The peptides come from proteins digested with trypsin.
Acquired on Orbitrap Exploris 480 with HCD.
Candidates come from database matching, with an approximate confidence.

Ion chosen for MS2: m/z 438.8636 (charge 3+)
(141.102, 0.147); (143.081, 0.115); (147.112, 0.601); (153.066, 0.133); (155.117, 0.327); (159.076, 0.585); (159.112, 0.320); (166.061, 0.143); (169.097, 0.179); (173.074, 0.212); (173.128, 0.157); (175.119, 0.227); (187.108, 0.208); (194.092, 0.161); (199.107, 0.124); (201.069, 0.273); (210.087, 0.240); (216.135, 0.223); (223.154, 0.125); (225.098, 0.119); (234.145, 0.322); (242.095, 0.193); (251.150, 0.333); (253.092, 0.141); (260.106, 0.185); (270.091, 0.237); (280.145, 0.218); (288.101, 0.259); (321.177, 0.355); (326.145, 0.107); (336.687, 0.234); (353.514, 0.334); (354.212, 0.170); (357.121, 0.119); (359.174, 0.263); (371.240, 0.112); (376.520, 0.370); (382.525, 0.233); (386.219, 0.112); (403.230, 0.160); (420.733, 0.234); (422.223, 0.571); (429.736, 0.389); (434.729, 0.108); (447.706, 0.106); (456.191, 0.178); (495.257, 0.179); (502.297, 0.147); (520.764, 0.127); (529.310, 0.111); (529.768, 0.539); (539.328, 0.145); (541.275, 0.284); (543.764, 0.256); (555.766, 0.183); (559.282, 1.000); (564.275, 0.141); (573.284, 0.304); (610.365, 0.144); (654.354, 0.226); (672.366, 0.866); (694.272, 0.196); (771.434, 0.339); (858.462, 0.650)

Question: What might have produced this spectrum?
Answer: ASS(+79.97)MSVLHTSSK
Assignment confidence: 90%
Alternative assignments: AS(+79.97)SMSVLHTSSK - 5%
The peaks do not settle the modification site.

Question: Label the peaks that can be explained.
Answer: {"y(1)+": 147.112, "y(2)+": 234.145, "y(3)+": 321.177, "y(4)+": 422.223, "y(5)+": 559.282, "y(5)++": 280.145, "y(6)+": 672.366, "y(6)++": 336.687, "y(7)+": 771.434, "y(7)++": 386.219, "y(8)+": 858.462, "y(8)++": 429.736, "y(9)++": 495.257, "b(2)+": 159.076, "y(2)-H2O+": 216.135, "y(5)-H2O+": 541.275, "y(6)-H2O+": 654.354, "y(8)-H2O++": 420.733, "y(10)-H3PO4++": 529.768, "y(11)-H3PO4++": 573.284, "int SV-CO": 159.112, "int SV-H2O": 169.097, "int SV": 187.108, "int LH-CO": 223.154, "int LH": 251.150, "int HTS": 326.145}

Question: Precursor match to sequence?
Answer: Calculated m/z: 438.8635; error: +0.2 ppm.

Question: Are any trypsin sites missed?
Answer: None.